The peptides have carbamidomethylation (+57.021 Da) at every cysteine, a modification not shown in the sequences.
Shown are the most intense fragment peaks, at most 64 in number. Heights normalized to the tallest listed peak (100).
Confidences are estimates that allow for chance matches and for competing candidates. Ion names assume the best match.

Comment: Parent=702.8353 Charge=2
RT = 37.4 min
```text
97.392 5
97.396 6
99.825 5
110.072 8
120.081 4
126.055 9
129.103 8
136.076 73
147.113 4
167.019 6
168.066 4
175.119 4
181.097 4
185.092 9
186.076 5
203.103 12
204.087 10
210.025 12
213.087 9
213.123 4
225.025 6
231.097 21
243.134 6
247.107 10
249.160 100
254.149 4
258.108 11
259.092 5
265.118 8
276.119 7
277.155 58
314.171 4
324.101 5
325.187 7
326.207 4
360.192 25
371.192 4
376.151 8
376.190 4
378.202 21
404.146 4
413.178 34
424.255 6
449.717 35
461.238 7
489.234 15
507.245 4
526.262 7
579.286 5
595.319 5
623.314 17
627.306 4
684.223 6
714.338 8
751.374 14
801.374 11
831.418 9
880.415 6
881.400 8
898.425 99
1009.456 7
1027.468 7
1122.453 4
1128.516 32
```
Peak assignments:
276.12 → y2 +QE
413.18 → y3 +H
526.26 → y4 +L
627.31 → y5 +T
714.34 → y6 +S
801.37 → y7 +S
898.43 → y8 +P
449.72 → y8^2+
1027.47 → y9 +E
1128.52 → y10 +T
277.16 → b2 +LY
378.20 → b3 +T
507.25 → b4 +E
258.11 → y2-H2O
259.09 → y2-NH3
880.42 → y8-H2O
881.40 → y8-NH3
1009.46 → y9-H2O
360.19 → b3-H2O
489.23 → b4-H2O
249.16 → a2
185.09 → internal PS
203.10 → internal TE-CO
213.09 → internal TE-H2O
231.10 → internal TE
247.11 → internal YT-H2O
265.12 → internal YT
623.31 → internal PSSTLH
110.07 → imm. H
136.08 → imm. Y
Proposed peptides: {"LYTEPSSTLHQE": 0.99}
Molecular formula: C61H93N15O23 | Measured neutral mass: 1403.656 Da

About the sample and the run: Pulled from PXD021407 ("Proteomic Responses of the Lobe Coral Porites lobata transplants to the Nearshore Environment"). Sampled organism(s): Porites lobata. Recorded for this sample: material: coral fragment; extract: host S9 post-mitochondrial protein fraction, tryptic digest. The protease here was trypsin. Fragment spectra were generated by HCD and measured on Q Exactive.